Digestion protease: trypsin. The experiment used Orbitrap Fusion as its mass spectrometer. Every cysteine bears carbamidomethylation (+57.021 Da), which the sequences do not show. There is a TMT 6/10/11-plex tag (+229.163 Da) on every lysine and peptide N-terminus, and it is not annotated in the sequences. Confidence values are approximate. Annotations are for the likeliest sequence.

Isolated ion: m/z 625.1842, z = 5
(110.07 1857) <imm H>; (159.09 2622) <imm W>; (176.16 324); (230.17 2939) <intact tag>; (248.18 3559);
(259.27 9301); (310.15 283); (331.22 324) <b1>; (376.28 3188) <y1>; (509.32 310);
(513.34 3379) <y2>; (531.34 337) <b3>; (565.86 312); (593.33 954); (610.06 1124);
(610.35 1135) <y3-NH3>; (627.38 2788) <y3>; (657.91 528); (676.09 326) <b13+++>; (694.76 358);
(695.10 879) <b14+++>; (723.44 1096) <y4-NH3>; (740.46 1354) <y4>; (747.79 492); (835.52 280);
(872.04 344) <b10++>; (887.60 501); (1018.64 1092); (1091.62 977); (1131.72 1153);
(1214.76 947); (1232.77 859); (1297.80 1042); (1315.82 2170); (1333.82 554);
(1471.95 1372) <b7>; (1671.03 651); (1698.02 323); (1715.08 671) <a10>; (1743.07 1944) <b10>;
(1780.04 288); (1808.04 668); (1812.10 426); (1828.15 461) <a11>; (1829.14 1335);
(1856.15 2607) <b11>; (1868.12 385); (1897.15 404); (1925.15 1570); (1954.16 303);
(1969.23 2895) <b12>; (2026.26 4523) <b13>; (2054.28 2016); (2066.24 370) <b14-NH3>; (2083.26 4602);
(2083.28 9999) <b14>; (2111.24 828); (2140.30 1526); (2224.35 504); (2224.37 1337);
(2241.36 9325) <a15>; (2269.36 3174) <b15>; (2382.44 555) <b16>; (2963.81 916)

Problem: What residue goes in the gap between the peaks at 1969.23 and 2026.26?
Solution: The spacing of 57.03 matches glycine (G), whose residue mass is 57.02.

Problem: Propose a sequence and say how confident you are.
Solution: TISPEKKPSSILGGWIINHK (confidence 99%)